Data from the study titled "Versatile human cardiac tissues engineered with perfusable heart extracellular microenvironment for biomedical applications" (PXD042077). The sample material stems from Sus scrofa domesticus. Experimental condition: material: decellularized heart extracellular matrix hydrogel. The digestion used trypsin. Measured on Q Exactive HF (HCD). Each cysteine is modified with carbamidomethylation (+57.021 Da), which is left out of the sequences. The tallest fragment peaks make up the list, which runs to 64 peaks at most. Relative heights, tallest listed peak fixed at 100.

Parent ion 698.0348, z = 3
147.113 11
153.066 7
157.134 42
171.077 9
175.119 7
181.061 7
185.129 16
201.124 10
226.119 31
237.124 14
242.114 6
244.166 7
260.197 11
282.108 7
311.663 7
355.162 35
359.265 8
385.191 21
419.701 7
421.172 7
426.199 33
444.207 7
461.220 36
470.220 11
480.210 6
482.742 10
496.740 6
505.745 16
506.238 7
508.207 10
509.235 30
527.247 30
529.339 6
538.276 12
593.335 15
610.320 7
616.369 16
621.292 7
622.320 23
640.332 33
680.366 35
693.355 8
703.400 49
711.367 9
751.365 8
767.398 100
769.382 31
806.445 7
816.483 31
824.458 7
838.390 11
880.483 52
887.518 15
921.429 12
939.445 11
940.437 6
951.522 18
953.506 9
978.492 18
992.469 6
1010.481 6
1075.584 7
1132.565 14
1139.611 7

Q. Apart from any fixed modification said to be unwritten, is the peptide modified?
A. Modified: yes (oxidation on M17).

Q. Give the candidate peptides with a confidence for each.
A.
1. ALPQEATIESTAISSSM[+15.9949]VIK (0.99)

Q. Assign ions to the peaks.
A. 147.113 = y1 +K | 260.197 = y2 +I | 359.265 = y3 +V | 593.335 = y5 +SM[+15.9949] | 680.366 = y6 +S | 767.398 = y7 +S | 880.483 = y8 +I | 951.522 = y9 +A | 1139.611 = y11 +ST | 185.129 = b2 +AL | 610.320 = b6 | 711.367 = b7 +T | 824.458 = b8 +I | 953.506 = b9 +E | 529.339 = y5-CH4SO | 616.369 = y6-CH4SO | 703.400 = y7-CH4SO | 816.483 = y8-CH4SO | 887.518 = y9-CH4SO | 693.355 = b7-H2O | 806.445 = b8-H2O | 157.134 = a2 | 355.162 = int. PQE | 426.199 = int. PQEA | 527.247 = int. PQEAT | 640.332 = int. PQEATI

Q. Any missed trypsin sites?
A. No missed sites.

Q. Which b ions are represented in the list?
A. b2, b6, b7, b8 and b9.

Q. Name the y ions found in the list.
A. y1, y2, y3, y5, y6, y7, y8, y9 and y11.